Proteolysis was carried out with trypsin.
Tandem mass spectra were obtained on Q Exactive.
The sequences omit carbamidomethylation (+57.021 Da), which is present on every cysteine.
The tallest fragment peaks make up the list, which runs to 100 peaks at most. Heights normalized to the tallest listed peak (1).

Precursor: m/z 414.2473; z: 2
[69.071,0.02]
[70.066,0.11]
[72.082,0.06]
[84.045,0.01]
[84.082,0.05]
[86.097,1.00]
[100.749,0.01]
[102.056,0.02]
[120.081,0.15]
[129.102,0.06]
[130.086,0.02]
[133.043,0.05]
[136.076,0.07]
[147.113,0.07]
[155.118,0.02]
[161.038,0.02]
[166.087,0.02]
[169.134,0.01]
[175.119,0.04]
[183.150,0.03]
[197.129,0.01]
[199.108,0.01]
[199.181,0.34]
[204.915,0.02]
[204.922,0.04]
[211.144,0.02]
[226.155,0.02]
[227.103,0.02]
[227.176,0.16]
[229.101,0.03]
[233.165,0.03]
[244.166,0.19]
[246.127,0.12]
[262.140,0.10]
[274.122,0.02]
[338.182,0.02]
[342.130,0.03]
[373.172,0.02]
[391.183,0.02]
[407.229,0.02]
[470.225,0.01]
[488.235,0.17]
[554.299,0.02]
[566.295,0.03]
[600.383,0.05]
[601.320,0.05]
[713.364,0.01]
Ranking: {"LLLPEDK": "98%"}
Modified residues: none
Calculated monoisotopic mass: 826.4800 Da
Mass error: +0.0 ppm
Precursor neutral mass: 826.480 Da
Residues whose order the peaks leave open: none
Peak assignments: 86.097 (immonium L/I) | 199.181 (a2) | 488.235 (y4) | 227.176 (b2) | 70.066 (immonium P) | 262.140 (y2) | 147.113 (y1) | 129.102 (y1-18) | 601.320 (y5) | 84.082 (immonium K-17) | 342.130 (int(PED)) | 183.150 (int(LP-28)) | 227.103 (int(PE)) | 102.056 (immonium E) | 211.144 (int(LP)) | 391.183 (y3) | 130.086 (y1-17) | 373.172 (y3-18) | 470.225 (y4-18) | 84.045 (immonium E-18) | 199.108 (int(PE-28))